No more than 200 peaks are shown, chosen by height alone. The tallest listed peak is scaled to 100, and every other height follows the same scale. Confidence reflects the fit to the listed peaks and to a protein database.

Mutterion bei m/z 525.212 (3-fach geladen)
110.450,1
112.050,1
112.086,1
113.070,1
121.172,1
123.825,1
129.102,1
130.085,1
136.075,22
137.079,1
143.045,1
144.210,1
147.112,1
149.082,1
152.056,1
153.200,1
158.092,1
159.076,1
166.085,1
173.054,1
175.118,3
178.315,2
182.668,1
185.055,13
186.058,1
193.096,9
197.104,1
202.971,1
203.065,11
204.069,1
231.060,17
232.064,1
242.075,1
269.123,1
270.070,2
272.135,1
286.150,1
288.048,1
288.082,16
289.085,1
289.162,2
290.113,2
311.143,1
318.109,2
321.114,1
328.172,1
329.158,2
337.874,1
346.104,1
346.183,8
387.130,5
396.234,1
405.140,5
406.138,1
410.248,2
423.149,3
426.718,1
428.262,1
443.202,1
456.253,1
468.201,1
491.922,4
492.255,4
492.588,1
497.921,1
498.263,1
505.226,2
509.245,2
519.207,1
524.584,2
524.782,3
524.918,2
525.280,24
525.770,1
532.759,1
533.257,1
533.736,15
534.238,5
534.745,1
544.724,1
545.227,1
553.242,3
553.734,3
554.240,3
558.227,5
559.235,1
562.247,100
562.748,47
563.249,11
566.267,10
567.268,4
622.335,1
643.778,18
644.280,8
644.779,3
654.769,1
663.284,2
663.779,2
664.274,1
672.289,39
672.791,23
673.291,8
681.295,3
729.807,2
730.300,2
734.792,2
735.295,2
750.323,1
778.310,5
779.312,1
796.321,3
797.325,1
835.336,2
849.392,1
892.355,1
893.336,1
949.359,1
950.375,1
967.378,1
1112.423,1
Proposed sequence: DDGYGGGRDDGYGGGR - near certain, 99%
Molecular formula: C62H88N22O27 | Backbone bonds with an ion: 13 of 15 | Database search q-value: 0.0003 | Neutral mass: 1572.614 Da
What each peak is:
- 562.247: y12(2+)
- 562.748: y12(2+)+i
- 672.289: y14(2+)
- 672.791: y14(2+)+i
- 136.075: Imm-Y
- 643.778: y13(2+)
- 231.060: b2
- 288.082: b3
- 533.736: y11(2+)
- 563.249: y12(2+)+2i
- 203.065: a2
- 566.267: y6
- 644.280: y13(2+)+i
- 346.183: y4
- 673.291: y14(2+)+2i
- 778.310: b8
- 534.238: y11(2+)+i
- 567.268: y6+i
- 681.295: y7
- 796.321: y8
- 553.734: y12-NH3(2+)
- 175.118: y1
- 553.242: y12-H2O(2+)
- 554.240: y12-NH3(2+)+i
- 644.779: y13(2+)+2i
- 505.226: y10(2+)
- 663.284: y7-H2O
- 509.245: y5
- 329.158: y4-NH3
- 270.070: b3-H2O
- 289.162: y3
- 729.807: y15(2+)
- 534.745: y11(2+)+2i
- 232.064: b2+i
- 158.092: y1-NH3
- 137.079: Imm-Y+i
- 779.312: b8+i
- 272.135: y3-NH3
- 519.207: precursor-H2O(3+)
- 289.085: b3+i
- 328.172: y4-H2O
- 112.086: Imm-R-NH3
- 797.325: y8+i
- 893.336: b9
- 468.201: y9-NH3(2+)
- 204.069: a2+i
- 173.054: internal DG

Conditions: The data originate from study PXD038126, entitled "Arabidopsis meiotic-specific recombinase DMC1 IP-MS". This one is from Arabidopsis thaliana. Conditions of this sample: treatment: anti-FLAG immunoprecipitation. Proteolytic enzyme: trypsin. Spectra from Orbitrap Fusion Lumos, fragmentation method HCD.